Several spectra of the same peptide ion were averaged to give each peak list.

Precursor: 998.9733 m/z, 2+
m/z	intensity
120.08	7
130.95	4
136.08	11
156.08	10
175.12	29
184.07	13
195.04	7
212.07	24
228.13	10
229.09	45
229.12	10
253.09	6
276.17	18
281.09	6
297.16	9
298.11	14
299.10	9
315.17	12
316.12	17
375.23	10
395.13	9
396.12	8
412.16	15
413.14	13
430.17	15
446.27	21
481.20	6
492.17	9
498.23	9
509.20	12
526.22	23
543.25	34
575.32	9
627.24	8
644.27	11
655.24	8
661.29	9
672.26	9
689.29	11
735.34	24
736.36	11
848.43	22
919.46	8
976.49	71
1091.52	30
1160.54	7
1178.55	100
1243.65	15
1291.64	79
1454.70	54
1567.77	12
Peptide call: NNSNLYLSDGALC[Carbamidomethyl]EAVTR (0.99)
PTMs: carbamidomethylation on C13; Elemental formula: C82H133N25O31S; Calculated mass: 1995.9320 Da; Intensity explained: 81%; Source protein: Putative acyl-CoA dehydrogenase AidB (aidB, P33224); Residues: 16-33
Identified fragments:
- 175.12: y1
- 276.17: y2
- 375.23: y3
- 446.27: y4
- 575.32: y5
- 735.34: y6
- 848.43: y7
- 919.46: y8
- 976.49: y9
- 1091.52: y10
- 1178.55: y11
- 1291.64: y12
- 1454.70: y13
- 1567.77: y14
- 229.09: b2
- 316.12: b3
- 430.17: b4
- 543.25: b5
- 1160.54: y11-H2O
- 212.07: b2-NH3
- 298.11: b3-H2O
- 299.10: b3-NH3
- 412.16: b4-H2O
- 413.14: b4-NH3
- 526.22: b5-NH3
- 689.29: b6-NH3
- 228.13: internal NL
- 297.16: internal SNL-H2O
- 315.17: internal SNL
- 136.08: imm Y
- 736.36: y6 M+1

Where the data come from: Source organism: Escherichia coli. Fragmentation | HCD.